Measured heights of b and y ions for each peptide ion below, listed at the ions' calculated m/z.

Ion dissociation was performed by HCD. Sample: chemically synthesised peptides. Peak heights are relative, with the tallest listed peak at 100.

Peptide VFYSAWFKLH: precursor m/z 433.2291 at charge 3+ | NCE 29
[156.077,100] [y1]
[247.144,16] [b2]
[269.161,21] [y2]
[365.705,11] [y5^2+]
[397.256,22] [y3]
[401.224,8] [y6^2+]
[444.740,22] [y7^2+]
[526.272,21] [y8^2+]
[544.324,32] [y4]
[599.806,12] [y9^2+]
[730.404,29] [y5]
[801.441,12] [y6]
[888.473,28] [y7]

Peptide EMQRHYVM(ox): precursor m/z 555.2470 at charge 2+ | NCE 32
[166.053,92] [y1]
[261.090,2] [b2]
[265.122,48] [y2]
[341.658,31] [b5^2+]
[423.190,83] [b6^2+]
[425.205,6] [y6^2+]
[428.185,5] [y3]
[472.724,34] [b7^2+]
[490.726,13] [y7^2+]
[545.250,24] [b4]
[565.244,5] [y4]
[682.309,100] [b5]
[721.345,9] [y5]
[845.372,50] [b6]
[849.404,17] [y6]
[944.441,22] [b7]

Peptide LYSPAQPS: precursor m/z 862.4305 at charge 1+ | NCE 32
[106.050,23] [y1]
[203.103,51] [y2]
[277.155,31] [b2]
[331.161,23] [y3]
[364.187,39] [b3]
[499.251,100] [y5]
[532.277,20] [b5]
[586.283,33] [y6]
[660.335,57] [b6]

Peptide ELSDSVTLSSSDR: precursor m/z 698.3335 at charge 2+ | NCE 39
[175.119,70] [y1]
[243.134,16] [b2]
[290.146,5] [y2]
[330.166,3] [b3]
[377.178,5] [y3]
[464.210,16] [y4]
[551.242,53] [y5]
[664.326,36] [y6]
[765.374,100] [y7]
[864.442,25] [y8]
[951.474,40] [y9]
[1066.501,14] [y10]
[1153.533,43] [y11]

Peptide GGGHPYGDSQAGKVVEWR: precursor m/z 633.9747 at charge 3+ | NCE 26
[309.131,44] [b4]
[361.198,19] [y2]
[580.315,12] [y10^2+]
[589.309,12] [y4]
[656.307,6] [b14^2+]
[688.378,19] [y5]
[741.295,6] [b8]
[770.363,19] [b16^2+]
[796.397,100] [y14^2+]
[873.494,12] [y7]